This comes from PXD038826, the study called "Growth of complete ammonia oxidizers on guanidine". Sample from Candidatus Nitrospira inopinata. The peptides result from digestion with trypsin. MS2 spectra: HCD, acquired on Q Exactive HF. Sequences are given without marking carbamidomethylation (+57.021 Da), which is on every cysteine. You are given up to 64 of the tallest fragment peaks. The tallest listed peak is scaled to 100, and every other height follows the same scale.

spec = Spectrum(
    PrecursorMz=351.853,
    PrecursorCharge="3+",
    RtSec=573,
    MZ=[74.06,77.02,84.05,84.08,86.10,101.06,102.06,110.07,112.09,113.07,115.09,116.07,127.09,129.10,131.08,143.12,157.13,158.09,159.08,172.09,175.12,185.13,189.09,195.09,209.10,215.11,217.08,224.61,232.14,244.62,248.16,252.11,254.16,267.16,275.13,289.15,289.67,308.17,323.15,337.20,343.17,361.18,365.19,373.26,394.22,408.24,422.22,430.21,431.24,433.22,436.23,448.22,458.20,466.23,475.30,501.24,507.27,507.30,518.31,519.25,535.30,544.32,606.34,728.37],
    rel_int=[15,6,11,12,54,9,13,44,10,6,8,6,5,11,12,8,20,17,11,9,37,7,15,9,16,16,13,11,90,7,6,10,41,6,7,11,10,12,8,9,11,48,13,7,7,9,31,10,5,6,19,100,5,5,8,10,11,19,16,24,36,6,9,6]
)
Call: VAHGGLASEGR (confidence 99%)
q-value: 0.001; Protein match: Uncharacterized protein (NITINOP_3198, A0A0S4KY45); Precursor neutral mass: 1052.537 Da; Order taken from the database: V1-H3
Ions assigned: y1 175.12 | y2 232.14 | y3 361.18 | y4 448.22 | y4^2 224.61 | y5 519.25 | b3 308.17 | b4 365.19 | b5 422.22 | b6 535.30 | b7 606.34 | y1-NH3 158.09 | y2-NH3 215.11 | y3-H2O 343.17 | y3-H2O^2 172.09 | y4-H2O 430.21 | y5-H2O 501.24 | y8-H2O 728.37 | y9-H2O^2 433.22 | a2 143.12 | a4 337.20 | a5 394.22 | a6 507.30 | int. AS-CO 131.08 | int. LA-CO 157.13 | int. AS 159.08 | int. LA 185.13 | int. SE-CO 189.09 | int. HG 195.09 | int. AH 209.10 | int. SE 217.08 | int. HGG 252.11 | int. AHGG 323.15 | Imm-E-H2O 84.05 | Imm-L/I 86.10 | Imm-E 102.06 | Imm-H 110.07 | Imm-R-NH3 112.09